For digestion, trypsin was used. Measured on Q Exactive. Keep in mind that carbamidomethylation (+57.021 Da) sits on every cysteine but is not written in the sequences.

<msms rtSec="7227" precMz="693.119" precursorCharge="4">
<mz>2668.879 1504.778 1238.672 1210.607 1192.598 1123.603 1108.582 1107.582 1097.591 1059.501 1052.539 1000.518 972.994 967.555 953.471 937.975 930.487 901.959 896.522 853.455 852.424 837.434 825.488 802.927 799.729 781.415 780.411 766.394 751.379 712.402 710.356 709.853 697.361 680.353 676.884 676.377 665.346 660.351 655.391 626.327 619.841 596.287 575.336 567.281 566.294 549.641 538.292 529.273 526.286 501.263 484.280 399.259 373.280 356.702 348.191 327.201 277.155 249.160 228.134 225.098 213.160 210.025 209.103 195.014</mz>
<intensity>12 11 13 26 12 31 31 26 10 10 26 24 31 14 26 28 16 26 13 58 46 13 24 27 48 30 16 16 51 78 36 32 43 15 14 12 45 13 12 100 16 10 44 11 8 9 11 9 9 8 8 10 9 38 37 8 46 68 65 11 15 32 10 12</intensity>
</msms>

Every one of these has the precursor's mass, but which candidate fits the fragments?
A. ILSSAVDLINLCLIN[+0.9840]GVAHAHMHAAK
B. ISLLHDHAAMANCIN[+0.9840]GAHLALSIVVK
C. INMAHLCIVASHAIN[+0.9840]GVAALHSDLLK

C

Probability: 0.95
Peak labels: {"y3": 373.280, "y5": 575.336, "y6": 712.402, "y6^2": 356.702, "y7": 825.488, "y8": 896.522, "y9": 967.555, "y9^2": 484.280, "y12": 1238.672, "y12^2": 619.841, "y13^2": 676.377, "y16^3": 549.641, "y20^3": 697.361, "b2": 228.134, "b5": 567.281, "b6": 680.353, "b8": 953.471, "b9": 1052.539, "b11": 1210.607, "b13^2": 709.853, "b14^2": 766.394, "b16^2": 852.424, "b17^2": 901.959, "b19^2": 972.994, "b23^3": 799.729, "b24^3": 837.434, "y6-NH3^2": 348.191, "b11-H2O": 1192.598, "internal AH": 209.103, "internal IV": 213.160, "internal SH": 225.098, "y13^2 13C": 676.884, "b13^2 13C": 710.356}